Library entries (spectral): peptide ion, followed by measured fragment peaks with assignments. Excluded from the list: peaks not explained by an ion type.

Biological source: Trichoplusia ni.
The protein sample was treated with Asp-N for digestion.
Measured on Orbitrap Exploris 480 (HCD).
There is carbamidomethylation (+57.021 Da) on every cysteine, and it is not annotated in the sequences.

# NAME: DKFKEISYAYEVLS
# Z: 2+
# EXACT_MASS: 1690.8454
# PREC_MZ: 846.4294
n  mz  Rel. Int.  Annotation
1  120.081  36  immonium F
2  136.076  100  immonium Y
3  185.165  13  int VL-CO
4  201.123  51  y2-H2O
5  207.113  8  int YA-CO
6  213.160  23  int VL
7  219.134  28  y2
8  223.108  8  int SY-CO
9  226.119  15  b2-H2O
10  229.119  18  int EV
11  235.108  21  int YA
12  244.130  10  b2
13  251.102  9  int SY
14  265.118  8  int YE-CO
15  276.170  8  int KF
16  293.115  31  int YE
17  322.141  12  int SYA
18  364.152  13  int AYE
19  391.198  13  b3
20  392.183  13  int YEV
21  541.782  19  b9++
22  623.314  18  b10++
23  630.329  14  b5-H2O
24  648.333  16  b5
25  678.828  13  b11-H2O++
26  687.832  46  b11++
27  761.420  25  b6
28  830.441  9  b7-H2O
29  831.428  8  b7-NH3
30  1011.505  11  b8
31  1082.555  41  b9
32  1245.616  22  b10
33  1374.662  47  b11
34  1473.733  21  b12
$$$$
ID confidence: 99%

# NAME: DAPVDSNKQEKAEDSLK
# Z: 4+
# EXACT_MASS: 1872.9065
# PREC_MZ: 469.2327
n  mz  Rel. Int.  Annotation
1  129.103  46  y1-H2O
2  130.087  17  y1-NH3
3  147.113  32  y1
4  159.077  100  a2
5  169.134  56  int PV-CO
6  187.072  30  b2
7  197.129  13  int PV
8  215.103  7  int VD
9  260.197  6  y2
10  312.156  7  int PVD
11  347.230  13  y3
12  422.719  13  y15++++
13  422.967  20  y15++++ M+1
14  423.219  13  y15++++ M+2
15  462.257  6  y4
16  497.915  4  y13+++
17  513.229  7  int PVDSN
18  515.763  14  y9-NH3++
19  530.939  13  y14+++
20  563.291  19  y15+++
21  563.624  23  y15+++ M+1
22  588.319  9  y10++
23  662.337  13  y6
24  680.337  4  y12-NH3++
25  688.857  13  y12++
26  746.371  40  y13++
27  790.435  6  y7
28  795.906  16  y14++
29  796.403  18  y14++ M+1
30  919.476  9  y8
31  1047.535  6  y9
$$$$
ID confidence: 99%

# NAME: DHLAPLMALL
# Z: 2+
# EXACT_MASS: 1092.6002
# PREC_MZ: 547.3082
n  mz  Rel. Int.  Annotation
1  132.102  16  y1
2  245.186  33  y2
3  253.094  25  b2
4  348.168  5  b3-H2O
5  366.178  46  b3
6  389.700  7  b7++
7  413.221  6  int APLM
8  419.205  4  b4-H2O
9  425.218  4  b8++
10  437.215  94  b4
11  534.268  12  b5
12  619.357  8  a6
13  647.352  100  b6
14  750.398  14  a7
15  778.393  81  b7
16  821.434  12  a8
17  849.429  79  b8
$$$$
ID confidence: 99%

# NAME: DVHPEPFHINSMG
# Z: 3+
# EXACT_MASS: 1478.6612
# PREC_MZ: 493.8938
n  mz  Rel. Int.  Annotation
1  120.081  17  immonium F
2  187.108  12  a2
3  237.136  12  int VH
4  334.152  29  b3-H2O
5  352.162  100  b3
6  480.222  94  b8++
7  536.766  29  b9++
8  578.259  12  b5
9  593.785  64  b10++
10  608.282  33  int PEPFH
11  628.298  40  b11-H2O++
12  637.303  29  b11++
13  721.370  12  int PEPFHI
14  794.384  11  a7
15  822.378  84  b7
16  959.440  31  b8
$$$$
ID confidence: 99%